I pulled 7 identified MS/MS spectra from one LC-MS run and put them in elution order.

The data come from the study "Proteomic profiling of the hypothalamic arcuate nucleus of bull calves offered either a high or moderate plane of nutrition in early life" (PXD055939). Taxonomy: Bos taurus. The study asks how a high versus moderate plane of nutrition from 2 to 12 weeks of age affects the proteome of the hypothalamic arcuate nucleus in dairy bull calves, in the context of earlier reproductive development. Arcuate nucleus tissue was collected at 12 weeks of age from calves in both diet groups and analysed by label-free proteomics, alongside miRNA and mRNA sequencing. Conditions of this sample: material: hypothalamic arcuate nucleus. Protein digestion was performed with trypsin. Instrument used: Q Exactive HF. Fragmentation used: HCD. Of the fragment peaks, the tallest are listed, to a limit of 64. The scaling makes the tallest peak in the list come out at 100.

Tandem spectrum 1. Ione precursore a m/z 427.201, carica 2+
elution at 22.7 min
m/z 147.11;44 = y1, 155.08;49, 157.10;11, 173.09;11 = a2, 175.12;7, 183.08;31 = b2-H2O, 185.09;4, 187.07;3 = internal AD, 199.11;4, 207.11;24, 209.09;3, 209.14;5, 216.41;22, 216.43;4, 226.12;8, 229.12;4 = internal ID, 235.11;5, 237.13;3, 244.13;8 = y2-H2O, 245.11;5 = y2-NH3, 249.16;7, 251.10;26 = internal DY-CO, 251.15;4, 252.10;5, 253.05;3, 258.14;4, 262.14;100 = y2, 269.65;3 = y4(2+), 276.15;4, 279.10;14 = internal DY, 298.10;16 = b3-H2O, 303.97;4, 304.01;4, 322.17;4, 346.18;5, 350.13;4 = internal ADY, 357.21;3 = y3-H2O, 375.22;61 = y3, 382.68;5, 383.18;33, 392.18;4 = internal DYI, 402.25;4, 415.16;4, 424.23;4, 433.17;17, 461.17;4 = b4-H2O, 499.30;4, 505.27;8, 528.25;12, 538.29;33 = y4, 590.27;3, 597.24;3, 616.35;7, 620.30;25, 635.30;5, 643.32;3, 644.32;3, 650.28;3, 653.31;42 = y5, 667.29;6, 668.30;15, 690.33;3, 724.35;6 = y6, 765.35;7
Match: EADYIDK - firm, 99%

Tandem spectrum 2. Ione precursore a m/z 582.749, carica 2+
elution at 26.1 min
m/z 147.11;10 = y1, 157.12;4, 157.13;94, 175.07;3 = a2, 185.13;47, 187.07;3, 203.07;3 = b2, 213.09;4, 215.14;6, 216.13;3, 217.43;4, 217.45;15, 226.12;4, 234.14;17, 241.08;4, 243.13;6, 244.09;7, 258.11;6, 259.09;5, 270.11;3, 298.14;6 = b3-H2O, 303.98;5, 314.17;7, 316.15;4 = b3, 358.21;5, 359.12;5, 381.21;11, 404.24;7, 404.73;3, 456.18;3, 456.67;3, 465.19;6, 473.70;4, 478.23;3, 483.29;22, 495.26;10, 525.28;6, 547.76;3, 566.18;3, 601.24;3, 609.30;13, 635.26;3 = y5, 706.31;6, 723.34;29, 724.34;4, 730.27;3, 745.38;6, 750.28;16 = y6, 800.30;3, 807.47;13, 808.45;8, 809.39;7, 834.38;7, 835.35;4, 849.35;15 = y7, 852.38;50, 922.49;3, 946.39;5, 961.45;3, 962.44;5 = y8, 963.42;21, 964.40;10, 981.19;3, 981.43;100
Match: DSLVDDEDEK - good, 90%
Probably co-isolated: DQDPQVPPAAK (2+, m/z 583.30): 244.09 -> b2 | 359.12 -> b3 | 456.18 -> b4 | 483.29 -> y5 | 807.47 -> y8

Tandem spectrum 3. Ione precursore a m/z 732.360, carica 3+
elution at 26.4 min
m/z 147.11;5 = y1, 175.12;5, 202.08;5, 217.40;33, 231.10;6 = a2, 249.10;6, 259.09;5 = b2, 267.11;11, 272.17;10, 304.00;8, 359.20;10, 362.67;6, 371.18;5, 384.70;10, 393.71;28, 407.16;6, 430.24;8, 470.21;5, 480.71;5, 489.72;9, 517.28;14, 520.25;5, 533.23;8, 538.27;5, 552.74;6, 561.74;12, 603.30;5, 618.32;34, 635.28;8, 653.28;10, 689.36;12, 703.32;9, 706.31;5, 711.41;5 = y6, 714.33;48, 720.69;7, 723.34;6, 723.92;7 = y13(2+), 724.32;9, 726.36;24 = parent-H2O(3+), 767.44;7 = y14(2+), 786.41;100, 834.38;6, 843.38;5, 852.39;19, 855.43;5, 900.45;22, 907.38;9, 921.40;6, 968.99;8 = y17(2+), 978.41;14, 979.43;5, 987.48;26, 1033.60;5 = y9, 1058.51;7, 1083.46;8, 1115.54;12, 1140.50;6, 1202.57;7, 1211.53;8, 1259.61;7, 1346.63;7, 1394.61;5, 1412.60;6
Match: EEDC[Carbamidomethyl]QSPTSKPPKPEQPLK - good, 90%
Probably co-isolated: EHASIDAQSGSGASNPATSASPR (3+, m/z 733.34): 175.12 -> y1 | 267.11 -> b2 | 272.17 -> y2 | 359.20 -> y3 | 430.24 -> y4 | 517.28 -> y5 | 538.27 -> b5 | 618.32 -> y6 | 689.36 -> y7 | 724.32 -> b7 | 786.41 -> y8 | 852.39 -> b8 | 900.45 -> y9 | 987.48 -> y10 | 1115.54 -> y12 | 1140.50 -> b12 | 1202.57 -> y13 | 1211.53 -> b13 | 1346.63 -> y15 | 1412.60 -> b15

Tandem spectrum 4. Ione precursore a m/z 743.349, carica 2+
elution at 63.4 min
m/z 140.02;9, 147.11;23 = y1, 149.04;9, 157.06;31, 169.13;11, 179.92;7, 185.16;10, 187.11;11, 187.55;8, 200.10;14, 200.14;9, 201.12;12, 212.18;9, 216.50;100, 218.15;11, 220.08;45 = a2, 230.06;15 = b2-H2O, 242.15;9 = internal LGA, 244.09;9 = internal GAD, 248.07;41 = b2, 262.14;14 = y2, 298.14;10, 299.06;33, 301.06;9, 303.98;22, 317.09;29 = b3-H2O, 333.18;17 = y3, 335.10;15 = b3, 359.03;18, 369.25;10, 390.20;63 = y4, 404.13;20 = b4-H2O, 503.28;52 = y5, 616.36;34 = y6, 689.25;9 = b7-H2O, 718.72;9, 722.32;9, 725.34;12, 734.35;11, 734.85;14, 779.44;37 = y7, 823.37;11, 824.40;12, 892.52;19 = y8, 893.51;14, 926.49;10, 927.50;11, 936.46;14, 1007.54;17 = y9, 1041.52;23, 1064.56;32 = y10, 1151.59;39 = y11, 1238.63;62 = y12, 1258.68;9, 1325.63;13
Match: C[Carbamidomethyl]SSSGDLYILGADK - firm, 99%

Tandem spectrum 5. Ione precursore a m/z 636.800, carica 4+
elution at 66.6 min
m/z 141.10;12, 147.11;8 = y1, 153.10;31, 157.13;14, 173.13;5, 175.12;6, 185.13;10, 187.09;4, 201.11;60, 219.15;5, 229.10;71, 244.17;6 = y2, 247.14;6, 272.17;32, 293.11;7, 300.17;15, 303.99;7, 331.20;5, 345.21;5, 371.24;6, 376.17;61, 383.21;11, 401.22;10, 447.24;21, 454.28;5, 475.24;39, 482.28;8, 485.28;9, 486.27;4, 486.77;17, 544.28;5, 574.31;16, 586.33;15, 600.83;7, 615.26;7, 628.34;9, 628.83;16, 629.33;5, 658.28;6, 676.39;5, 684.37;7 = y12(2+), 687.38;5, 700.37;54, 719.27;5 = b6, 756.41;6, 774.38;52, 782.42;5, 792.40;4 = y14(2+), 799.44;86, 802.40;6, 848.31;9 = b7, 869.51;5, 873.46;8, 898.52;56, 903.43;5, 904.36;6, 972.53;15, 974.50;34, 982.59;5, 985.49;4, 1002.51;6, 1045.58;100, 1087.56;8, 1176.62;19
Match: HSSYEDELSEVLEKPNDQAEPK - good, 90%
Probably co-isolated: PMFVVNTNVPR (2+, m/z 637.34): 175.12 -> y1 | 229.10 -> b2 | 272.17 -> y2 | 371.24 -> y3 | 376.17 -> b3 | 475.24 -> b4 | 485.28 -> y4 | 574.31 -> b5 | 586.33 -> y5 | 700.37 -> y6 | 799.44 -> y7 | 898.52 -> y8 | 1002.51 -> b9 | 1045.58 -> y9 | 1176.62 -> y10

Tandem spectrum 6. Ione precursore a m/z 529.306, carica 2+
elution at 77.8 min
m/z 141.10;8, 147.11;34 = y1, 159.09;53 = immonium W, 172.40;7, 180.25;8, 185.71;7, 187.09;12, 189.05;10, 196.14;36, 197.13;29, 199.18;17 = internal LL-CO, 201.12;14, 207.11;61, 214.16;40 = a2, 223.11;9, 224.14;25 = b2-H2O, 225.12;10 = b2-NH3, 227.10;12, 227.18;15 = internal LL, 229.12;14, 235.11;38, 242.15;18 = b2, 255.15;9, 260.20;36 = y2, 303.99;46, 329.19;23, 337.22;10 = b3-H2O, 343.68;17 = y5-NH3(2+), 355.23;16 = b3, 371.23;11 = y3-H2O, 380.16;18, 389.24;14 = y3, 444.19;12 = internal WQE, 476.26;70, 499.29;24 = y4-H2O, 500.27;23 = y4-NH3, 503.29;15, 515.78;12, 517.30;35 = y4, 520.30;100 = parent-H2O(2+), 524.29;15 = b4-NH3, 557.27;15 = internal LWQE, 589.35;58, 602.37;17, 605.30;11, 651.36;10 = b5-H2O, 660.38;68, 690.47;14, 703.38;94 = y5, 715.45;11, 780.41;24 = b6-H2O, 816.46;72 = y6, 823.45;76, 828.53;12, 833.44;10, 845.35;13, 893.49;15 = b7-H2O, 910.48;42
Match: QLLWQELK - firm, 99%
Probably co-isolated: FSYAIFGPR (2+, m/z 529.28): 235.11 -> b2 | 329.19 -> y3 | 476.26 -> y4 | 589.35 -> y5 | 660.38 -> y6 | 823.45 -> y7 | 910.48 -> y8

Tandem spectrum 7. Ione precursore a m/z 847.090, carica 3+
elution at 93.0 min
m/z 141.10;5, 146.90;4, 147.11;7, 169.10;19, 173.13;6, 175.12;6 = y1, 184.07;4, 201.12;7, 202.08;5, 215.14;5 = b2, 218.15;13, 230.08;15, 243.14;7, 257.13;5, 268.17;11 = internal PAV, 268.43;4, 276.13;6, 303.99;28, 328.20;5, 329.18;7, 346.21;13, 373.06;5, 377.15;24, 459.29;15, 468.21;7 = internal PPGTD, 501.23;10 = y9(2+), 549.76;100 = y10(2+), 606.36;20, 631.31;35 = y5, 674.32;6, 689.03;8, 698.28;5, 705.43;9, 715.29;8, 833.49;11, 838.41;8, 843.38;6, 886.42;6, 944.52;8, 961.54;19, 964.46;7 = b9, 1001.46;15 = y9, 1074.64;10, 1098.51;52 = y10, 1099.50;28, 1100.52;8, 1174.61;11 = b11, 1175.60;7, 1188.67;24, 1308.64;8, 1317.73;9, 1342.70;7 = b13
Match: LTLESGTDFPLPAVPPGTDPETER - good, 90%
Probably co-isolated: NDFQNLQQVFLQAK (2+, m/z 846.94): 147.11 -> y1 | 218.15 -> y2 | 230.08 -> b2 | 346.21 -> y3 | 377.15 -> b3 | 459.29 -> y4 | 606.36 -> y5 | 705.43 -> y6 | 833.49 -> y7 | 1074.64 -> y9 | 1188.67 -> y10